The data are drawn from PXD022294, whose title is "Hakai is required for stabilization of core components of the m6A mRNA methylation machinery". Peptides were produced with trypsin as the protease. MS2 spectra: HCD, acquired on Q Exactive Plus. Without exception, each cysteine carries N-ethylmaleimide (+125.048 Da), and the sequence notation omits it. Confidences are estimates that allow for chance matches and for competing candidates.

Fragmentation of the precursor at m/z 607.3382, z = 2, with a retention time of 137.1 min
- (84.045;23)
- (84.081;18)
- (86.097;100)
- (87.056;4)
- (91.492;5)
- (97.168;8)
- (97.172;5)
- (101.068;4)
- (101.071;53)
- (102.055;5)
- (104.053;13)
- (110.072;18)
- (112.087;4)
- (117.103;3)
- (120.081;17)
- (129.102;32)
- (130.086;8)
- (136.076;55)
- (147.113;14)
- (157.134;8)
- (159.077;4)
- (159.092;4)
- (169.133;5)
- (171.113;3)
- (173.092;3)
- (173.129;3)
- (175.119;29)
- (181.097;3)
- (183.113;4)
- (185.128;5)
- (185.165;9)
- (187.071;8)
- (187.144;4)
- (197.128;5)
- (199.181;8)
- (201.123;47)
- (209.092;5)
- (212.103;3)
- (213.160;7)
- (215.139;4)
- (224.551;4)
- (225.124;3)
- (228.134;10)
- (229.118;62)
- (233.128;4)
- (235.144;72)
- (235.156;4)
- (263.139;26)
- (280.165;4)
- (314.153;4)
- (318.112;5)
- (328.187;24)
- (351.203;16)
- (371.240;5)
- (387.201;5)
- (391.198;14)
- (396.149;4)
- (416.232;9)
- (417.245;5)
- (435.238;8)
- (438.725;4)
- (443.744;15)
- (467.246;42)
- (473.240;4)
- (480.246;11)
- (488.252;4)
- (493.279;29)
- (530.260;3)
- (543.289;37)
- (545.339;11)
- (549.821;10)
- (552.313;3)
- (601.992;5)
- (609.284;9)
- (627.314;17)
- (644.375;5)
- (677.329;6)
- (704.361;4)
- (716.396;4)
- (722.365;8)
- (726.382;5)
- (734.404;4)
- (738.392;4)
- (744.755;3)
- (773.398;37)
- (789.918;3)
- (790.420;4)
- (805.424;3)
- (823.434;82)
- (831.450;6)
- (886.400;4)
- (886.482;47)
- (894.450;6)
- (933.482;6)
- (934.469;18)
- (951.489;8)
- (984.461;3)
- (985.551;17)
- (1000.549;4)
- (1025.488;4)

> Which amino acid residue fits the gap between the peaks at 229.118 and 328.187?
A residue mass of 99.068, that of valine (V), matches the observed gap of 99.069.

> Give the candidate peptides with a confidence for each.
1) DLVLCKLER (0.90)

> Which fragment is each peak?
84.045 is immonium E-H2O, 84.081 is immonium K-NH3, 86.097 is immonium L/I, 102.055 is immonium E, 112.087 is immonium R-NH3, 175.119 is y(1), 201.123 is a(2), 229.118 is b(2), 328.187 is b(3), 387.201 is y(5)++, 417.245 is y(3), 443.744 is y(6)++, 493.279 is y(7)++, 545.339 is y(4), 549.821 is y(8)++, 773.398 is y(5), 886.482 is y(6), 985.551 is y(7)
Probable second peptide in the scan: YVQPVFEGFK (2+), giving 147.113 is y(1), 263.139 is b(2), 351.203 is y(3), 391.198 is b(3), 480.246 is y(4), 488.252 is b(4), 627.314 is y(5), 726.382 is y(6), 823.434 is y(7), 951.489 is y(8)